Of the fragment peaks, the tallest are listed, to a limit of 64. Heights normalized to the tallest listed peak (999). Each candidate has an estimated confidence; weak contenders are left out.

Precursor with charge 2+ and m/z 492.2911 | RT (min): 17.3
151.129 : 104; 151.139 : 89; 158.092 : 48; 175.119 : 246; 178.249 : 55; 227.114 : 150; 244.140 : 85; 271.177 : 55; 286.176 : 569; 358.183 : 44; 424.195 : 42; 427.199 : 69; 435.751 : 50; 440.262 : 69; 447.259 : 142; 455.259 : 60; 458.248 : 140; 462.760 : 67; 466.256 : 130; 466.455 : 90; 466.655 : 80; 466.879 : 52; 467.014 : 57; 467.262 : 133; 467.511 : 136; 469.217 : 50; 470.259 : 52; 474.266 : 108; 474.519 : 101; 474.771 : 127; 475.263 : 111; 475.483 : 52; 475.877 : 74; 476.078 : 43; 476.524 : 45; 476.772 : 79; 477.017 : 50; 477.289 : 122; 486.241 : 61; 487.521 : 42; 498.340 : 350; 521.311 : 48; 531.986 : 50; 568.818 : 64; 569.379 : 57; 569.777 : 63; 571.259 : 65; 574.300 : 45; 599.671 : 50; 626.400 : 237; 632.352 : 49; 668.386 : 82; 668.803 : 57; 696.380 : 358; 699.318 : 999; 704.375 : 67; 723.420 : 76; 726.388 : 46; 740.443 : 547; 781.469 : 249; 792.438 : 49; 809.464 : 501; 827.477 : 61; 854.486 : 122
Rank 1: SRNGAPLLR, probability 0.99
PTMs: none | Elemental formula: C41H74N16O12 | Calculated monoisotopic mass: 982.5672 Da | Cleavages seen: 6 of 8 | From protein: Bromodomain-containing protein 1 (BRD1, O95696) | Position in protein: 486-494 | Observed mass: 982.568 Da | Residues whose order the peaks leave open: S1-R2, P6-L7
Labelled peaks: y1 +R (175.119) | y4 +PLL (498.340) | y5 +A (569.379) | y6 +G (626.400) | y7 +N (740.443) | b2 +SR (244.140) | b3 +N (358.183) | b5 +GA (486.241) | b7 +PL (696.380) | b8 +L (809.464) | y1-17 (158.092) | y2-17 (271.177) | y7-17 (723.420) | y8-17^2+ (440.262) | b2-17 (227.114) | b5-17 (469.217) | b8-17 (792.438) | a5 (458.248) | a7 (668.386) | a8 (781.469)

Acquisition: The sample material stems from Homo sapiens. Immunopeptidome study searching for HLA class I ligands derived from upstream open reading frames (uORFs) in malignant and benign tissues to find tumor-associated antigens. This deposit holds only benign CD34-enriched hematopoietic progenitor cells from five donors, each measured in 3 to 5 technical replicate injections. Sample details: material: CD34-enriched hematopoietic progenitor cells from mobilized blood; clinical group: benign (no hematological malignancy); extract: HLA class I peptides (W6/32 immunoaffinity); method: nano-LC-MS/MS, Orbitrap Fusion Lumos, CID, positive. No digest: the peptides were measured without adding a protease. Frag. method: CID.